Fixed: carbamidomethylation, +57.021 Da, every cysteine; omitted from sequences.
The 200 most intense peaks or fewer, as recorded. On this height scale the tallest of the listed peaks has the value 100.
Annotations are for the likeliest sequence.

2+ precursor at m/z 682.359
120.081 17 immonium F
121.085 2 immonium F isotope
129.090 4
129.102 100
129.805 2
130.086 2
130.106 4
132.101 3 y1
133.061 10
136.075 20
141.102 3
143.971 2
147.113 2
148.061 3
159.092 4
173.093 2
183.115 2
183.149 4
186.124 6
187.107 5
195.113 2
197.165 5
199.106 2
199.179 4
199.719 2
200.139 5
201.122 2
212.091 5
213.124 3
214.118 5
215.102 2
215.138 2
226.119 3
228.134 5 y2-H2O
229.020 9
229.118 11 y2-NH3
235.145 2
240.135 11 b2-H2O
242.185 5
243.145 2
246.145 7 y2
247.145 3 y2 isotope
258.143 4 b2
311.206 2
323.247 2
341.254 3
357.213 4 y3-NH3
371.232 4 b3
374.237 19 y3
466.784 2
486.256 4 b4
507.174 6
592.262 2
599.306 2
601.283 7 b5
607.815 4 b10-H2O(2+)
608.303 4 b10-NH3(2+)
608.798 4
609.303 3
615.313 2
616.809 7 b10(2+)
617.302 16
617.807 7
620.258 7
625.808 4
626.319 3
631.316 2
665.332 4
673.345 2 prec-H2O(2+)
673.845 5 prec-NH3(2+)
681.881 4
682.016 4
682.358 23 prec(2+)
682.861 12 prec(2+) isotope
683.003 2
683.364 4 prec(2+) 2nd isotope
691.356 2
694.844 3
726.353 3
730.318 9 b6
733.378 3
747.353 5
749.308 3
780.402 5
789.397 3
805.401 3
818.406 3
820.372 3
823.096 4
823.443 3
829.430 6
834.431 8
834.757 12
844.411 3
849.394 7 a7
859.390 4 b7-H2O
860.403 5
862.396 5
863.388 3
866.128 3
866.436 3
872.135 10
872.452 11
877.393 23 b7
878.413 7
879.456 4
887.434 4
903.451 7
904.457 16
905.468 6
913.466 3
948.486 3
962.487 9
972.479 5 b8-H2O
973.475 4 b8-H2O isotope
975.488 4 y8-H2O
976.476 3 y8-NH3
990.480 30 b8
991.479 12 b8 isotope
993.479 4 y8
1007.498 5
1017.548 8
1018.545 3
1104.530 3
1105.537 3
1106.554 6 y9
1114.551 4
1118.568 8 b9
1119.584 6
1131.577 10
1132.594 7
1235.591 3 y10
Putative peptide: KEIDDEFIKNL
Assignment confidence: confident, 99%
Lower-ranked matches: nothing close
PTMs: none; Chemical formula: C61H98N14O21; Matched intensity: 35%; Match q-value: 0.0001; Source protein: Atlastin-1 (ATL1, Q8WXF7); Species: Homo sapiens; Measured neutral mass: 1362.703 Da; Residues whose order the peaks leave open: none

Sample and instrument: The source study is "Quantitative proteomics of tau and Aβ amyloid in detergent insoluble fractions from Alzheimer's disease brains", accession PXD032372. The sample was taken from Homo sapiens. Sample details: material: frontal cortex; clinical group: Alzheimer's disease. Protein digestion was performed with Lys-N. Acquired on Orbitrap Eclipse with HCD.